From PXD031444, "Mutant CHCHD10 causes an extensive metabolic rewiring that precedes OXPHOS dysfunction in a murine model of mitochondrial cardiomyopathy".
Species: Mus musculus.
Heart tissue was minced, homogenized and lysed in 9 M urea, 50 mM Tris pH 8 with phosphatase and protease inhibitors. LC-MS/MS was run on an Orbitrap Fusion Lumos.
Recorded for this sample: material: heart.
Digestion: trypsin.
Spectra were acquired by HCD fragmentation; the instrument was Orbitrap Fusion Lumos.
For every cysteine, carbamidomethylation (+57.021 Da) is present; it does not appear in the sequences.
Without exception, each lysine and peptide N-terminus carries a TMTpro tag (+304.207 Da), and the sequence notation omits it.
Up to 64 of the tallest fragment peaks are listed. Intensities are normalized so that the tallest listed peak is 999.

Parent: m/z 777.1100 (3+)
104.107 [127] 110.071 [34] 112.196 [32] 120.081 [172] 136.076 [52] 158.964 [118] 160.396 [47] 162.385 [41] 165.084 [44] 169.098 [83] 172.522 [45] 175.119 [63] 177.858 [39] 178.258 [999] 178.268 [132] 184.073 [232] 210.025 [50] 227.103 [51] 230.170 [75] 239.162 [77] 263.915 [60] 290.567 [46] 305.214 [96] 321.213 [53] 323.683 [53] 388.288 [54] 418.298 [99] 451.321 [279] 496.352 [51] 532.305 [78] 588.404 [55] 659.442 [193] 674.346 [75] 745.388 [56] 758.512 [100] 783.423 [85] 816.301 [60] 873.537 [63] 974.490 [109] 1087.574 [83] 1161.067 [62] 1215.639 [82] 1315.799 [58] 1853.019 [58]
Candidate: IIGAVDQIQLTQAQLEER
Certainty: high, 99%
Modifications: only the fixed ones; Theoretical neutral mass: 2328.2974 Da; Mass error: +4.6 ppm; Matched intensity: 24%; Backbone bonds with an ion: 11 of 17; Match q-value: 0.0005; Taxon: Mus musculus; Order not fixed by the main ion series: I2-G3, Q7-I8, T11-Q12, Q14-E17
Explained peaks: 175.12 -> y1; 305.21 -> tag ion; 418.30 -> b1; 588.40 -> b3; 659.44 -> b4; 674.35 -> y5; 745.39 -> y6; 758.51 -> b5; 873.54 -> b6; 974.49 -> y8; 1087.57 -> y9; 1215.64 -> y10